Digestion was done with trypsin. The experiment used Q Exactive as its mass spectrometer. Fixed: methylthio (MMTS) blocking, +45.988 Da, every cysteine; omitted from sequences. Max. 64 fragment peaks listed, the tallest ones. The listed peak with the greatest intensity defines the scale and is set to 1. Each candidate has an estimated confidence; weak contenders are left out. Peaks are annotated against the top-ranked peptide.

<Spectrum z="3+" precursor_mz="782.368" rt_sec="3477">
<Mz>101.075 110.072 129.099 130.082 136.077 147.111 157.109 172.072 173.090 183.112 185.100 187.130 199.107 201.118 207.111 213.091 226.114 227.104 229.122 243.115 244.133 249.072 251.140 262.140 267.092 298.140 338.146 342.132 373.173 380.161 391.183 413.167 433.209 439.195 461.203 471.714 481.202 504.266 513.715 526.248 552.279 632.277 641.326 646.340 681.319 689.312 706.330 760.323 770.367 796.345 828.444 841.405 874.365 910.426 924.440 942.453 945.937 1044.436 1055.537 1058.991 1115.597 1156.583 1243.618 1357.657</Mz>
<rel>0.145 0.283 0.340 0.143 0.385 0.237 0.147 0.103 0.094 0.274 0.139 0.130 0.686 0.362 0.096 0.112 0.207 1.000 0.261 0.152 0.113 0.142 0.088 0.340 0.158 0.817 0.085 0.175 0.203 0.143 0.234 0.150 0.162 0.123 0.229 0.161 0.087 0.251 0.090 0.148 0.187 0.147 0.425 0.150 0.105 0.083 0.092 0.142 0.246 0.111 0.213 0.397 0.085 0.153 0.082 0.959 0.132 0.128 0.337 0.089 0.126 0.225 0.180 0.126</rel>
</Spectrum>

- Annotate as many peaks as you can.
  y1: 147.111
y2: 262.140
y3: 391.183
y4: 504.266
y5: 641.326
y6: 770.367
y7: 841.405
y8: 942.453
y9: 1055.537
y10: 1156.583
y11: 1243.618
y12: 1357.657
y16(2+): 910.426
y17(2+): 945.937
y19(2+): 1058.991
y19(3+): 706.330
b5: 526.248
b6: 689.312
y3-18: 373.173
y8-18: 924.440
int(GN): 172.072
int(PE-28): 199.107
int(PE): 227.104
int(PEA): 298.140
int(AEH): 338.146
int(DPE): 342.132
int(DPEA): 413.167
int(TAEH): 439.195
int(PEAY): 461.203
immonium H: 110.072
immonium Y: 136.077

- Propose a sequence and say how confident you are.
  {"LDPEAYGNQNSTITAEHIEDK": "99%"}